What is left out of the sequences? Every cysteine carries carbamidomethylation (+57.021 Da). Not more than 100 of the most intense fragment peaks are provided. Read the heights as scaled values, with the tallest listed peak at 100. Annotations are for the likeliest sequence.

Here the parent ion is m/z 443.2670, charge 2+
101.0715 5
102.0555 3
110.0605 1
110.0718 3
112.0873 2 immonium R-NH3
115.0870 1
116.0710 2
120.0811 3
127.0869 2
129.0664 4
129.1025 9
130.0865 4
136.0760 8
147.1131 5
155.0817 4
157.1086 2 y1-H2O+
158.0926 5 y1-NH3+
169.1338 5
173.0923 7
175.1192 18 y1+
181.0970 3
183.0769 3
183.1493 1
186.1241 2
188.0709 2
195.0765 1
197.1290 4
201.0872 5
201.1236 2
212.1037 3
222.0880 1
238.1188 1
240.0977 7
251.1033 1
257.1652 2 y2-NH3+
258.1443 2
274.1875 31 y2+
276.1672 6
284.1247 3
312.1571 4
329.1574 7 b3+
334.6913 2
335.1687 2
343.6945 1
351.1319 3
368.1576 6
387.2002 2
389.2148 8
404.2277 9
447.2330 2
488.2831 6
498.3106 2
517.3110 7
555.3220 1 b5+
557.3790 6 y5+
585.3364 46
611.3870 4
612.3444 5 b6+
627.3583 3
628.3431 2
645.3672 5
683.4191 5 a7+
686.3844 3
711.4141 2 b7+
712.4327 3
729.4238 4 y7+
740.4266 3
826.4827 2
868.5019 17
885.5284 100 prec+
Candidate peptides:
- RGDIIGVR - 98%
Calculated mass: 884.5192 Da
Precursor mass error: +0.3 ppm
Explained intensity: 43%
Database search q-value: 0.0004
Precursor neutral mass: 884.519 Da

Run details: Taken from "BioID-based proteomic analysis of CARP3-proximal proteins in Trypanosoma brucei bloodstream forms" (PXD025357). The sample was obtained from Trypanosoma brucei. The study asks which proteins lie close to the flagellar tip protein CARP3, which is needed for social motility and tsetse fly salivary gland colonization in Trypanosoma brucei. Recorded for this sample: material: cells; time: bloodstream form. Peptides were generated by digestion with trypsin. The experiment used Q Exactive as its mass spectrometer. Peaks come from MaxQuant's processed lists, in which most multiply charged fragments are given as 1+.